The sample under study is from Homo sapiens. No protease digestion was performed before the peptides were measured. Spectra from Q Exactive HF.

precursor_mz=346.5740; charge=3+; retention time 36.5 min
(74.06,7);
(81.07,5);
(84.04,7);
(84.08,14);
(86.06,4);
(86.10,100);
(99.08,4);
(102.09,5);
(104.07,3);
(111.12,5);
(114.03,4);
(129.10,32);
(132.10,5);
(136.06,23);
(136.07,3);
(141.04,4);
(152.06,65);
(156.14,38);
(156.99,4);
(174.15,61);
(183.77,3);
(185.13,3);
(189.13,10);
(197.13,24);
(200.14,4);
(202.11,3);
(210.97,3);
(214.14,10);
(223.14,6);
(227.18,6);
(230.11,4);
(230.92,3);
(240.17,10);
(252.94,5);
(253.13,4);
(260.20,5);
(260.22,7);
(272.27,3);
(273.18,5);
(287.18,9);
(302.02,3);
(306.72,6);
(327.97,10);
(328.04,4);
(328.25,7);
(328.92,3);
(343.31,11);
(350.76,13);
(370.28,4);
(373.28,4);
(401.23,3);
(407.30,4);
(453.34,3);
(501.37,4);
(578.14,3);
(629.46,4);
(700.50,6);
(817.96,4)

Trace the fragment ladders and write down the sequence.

The 3+ precursor ion, m/z 346.5740, has neutral mass 1036.700 Da.

y series, read from the C-terminus, beginning at water plus a proton (19.018):
y1 132.10: +113.08 = L/I
y2 260.20: +128.10 = K
y3 373.28: +113.08 = L/I
y4 501.37: +128.09 = K
y5 629.46: +128.09 = K
y6 700.50: +71.04 = A
Intact peptide (MH+) less the final y ion: 337.21 = an open gap

What the steps support is [337.21 Da]AKKLKL; they leave the rest open. I and L are not distinguished.

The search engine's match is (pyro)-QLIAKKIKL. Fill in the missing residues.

Gap 337.21 -> (pyro)-QLI (337.200)
Peptide mass: 1036.701 Da (calculated).

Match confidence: high
Peaks accounted for: a1 84.04, imm. K-NH3 84.08, imm. L/I 86.10, y1 132.10, a2 197.13, y2 260.20, y5-NH3(2+) 306.72, y6(2+) 350.76, internal KKI 370.28, y3 373.28, y7(2+) 407.30, y4 501.37, y5 629.46, y6 700.50